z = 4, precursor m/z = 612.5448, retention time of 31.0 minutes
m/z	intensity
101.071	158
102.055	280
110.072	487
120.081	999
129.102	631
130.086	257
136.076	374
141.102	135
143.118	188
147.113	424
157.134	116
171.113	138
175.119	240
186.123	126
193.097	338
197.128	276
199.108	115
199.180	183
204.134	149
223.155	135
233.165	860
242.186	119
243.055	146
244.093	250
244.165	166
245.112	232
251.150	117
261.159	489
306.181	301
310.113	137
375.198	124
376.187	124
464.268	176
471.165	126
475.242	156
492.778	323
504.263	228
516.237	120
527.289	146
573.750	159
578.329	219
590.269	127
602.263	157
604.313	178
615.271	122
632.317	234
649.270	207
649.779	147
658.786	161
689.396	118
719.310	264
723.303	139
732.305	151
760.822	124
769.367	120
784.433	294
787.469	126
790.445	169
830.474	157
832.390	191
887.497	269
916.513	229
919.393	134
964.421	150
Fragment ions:
102.06: Imm-E
110.07: Imm-H
120.08: Imm-F
129.10: y1-H2O
130.09: y1-NH3
147.11: y1
376.19: b6-H2O²⁺
492.78: y8²⁺
516.24: b8²⁺
573.75: b9²⁺
615.27: b10-H2O²⁺
632.32: b5
658.79: b11-H2O²⁺
689.40: y5
723.30: b12-H2O²⁺
732.31: b12²⁺
769.37: b6
790.45: y6
887.50: y7
964.42: b16-NH3²⁺
Best candidate: NRDFVHFDDTSEPPTE(+57.02)TVRK [0.35]
Observed mass: 2446.150 Da

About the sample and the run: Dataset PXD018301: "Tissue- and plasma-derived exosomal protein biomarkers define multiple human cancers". Species in the dataset: Homo sapiens and Mus musculus. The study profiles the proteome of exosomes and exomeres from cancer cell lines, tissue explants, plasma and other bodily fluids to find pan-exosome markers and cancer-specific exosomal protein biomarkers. Experimental condition: strain: 4T1 (breast cancer cell line); material: exosomes from cell culture supernatant; extract: sequential ultracentrifugation, tryptic digest. The proteins were cleaved with trypsin. The technique used to fragment the peptides was HCD.